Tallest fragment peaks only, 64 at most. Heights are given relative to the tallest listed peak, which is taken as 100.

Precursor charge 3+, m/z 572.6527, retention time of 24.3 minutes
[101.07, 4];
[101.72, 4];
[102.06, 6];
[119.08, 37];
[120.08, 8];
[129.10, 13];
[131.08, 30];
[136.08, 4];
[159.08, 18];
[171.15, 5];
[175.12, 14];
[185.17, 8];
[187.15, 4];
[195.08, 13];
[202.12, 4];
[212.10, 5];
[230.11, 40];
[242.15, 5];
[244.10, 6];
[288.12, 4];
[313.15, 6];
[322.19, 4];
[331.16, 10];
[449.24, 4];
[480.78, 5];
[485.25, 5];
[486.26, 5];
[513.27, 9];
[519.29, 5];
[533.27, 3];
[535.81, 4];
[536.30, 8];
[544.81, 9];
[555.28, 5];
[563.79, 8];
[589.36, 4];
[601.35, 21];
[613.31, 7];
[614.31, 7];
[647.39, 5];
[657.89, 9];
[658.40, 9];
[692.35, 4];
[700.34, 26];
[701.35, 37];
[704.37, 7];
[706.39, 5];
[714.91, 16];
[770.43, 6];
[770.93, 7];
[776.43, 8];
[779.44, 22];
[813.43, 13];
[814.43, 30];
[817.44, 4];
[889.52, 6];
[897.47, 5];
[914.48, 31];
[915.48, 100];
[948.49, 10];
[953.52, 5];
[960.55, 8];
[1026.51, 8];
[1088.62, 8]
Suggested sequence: SAENLLQAIEKSKER
Assignment confidence: 99%
Mods: none
Chemical formula: C72H126N22O26
Mass error: +8.7 ppm
Bond coverage: 11 of 14
Organism: Acididesulfobacillus acetoxydans
Stretches of unproven order: S1-A2, S12-E14
What each peak is:
- 175.12: y1
- 519.29: y4
- 647.39: y5
- 776.43: y6
- 889.52: y7
- 960.55: y8
- 480.78: y8(2+)
- 1088.62: y9
- 544.81: y9(2+)
- 601.35: y10(2+)
- 657.89: y11(2+)
- 714.91: y12(2+)
- 779.44: y13(2+)
- 159.08: b2
- 288.12: b3
- 535.81: y9-H2O(2+)
- 536.30: y9-NH3(2+)
- 770.43: y13-H2O(2+)
- 770.93: y13-NH3(2+)
- 131.08: a2
- 101.07: Q immonium
- 102.06: E immonium
- 658.40: y11(2+) isotope
Probable second peptide in the scan: TQTLSQYFR [z=2] - b2 230.11, y2 322.19, b3 331.16, y4 613.31, y5 700.34, y6 813.43, y7 914.48

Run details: This sample is of Acididesulfobacillus acetoxydans origin. Sample conditions: strain: DSM 29876; material: cells; medium: anoxic basal medium with glycerol and yeast extract; time: mid-exponential phase; treatment: nitrate as electron acceptor (20 mM nitrate). Digestion was done with trypsin. Spectra were acquired by HCD fragmentation; the instrument was Orbitrap Exploris 480.